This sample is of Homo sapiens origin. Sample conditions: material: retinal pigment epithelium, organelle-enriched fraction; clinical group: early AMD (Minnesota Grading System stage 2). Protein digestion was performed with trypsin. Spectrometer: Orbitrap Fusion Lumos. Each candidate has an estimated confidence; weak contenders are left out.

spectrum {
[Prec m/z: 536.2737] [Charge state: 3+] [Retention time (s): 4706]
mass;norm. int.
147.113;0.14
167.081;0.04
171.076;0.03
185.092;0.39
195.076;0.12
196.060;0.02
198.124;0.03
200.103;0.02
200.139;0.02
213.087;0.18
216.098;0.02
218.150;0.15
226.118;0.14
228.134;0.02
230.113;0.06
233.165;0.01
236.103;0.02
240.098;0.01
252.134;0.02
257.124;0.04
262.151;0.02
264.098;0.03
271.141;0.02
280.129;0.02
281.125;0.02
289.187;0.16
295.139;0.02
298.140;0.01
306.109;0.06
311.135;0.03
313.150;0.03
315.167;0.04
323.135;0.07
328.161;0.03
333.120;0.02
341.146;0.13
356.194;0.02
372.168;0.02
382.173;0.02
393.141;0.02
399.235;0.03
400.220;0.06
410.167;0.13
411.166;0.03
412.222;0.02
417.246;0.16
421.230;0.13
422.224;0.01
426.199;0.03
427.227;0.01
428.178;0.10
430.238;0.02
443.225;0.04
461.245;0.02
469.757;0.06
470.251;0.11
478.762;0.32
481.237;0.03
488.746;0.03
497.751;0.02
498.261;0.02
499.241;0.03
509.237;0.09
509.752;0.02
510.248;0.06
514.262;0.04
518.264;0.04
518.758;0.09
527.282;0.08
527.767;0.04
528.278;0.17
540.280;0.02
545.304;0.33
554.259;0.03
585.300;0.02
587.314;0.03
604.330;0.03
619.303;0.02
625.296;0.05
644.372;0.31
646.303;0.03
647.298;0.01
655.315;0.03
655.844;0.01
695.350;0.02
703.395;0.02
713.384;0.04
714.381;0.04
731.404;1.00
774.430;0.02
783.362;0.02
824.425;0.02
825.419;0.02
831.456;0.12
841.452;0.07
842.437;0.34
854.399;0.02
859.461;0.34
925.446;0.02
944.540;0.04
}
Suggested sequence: [Gln->pyro-Glu]-QAVSM[Oxidation]FLGAVEEAKK
Conf.: 0.90
Elemental formula: C71H115N17O23S; Matched intensity: 5%; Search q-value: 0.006; Source protein: Alpha-aminoadipic semialdehyde dehydrogenase (ALDH7A1, P49419); Protein positions: 376-390; Precursor neutral mass: 1605.799 Da
Labelled peaks:
147.113,y1
831.456,y8
944.540,y9
604.330,y5
703.395,y6
774.430,y7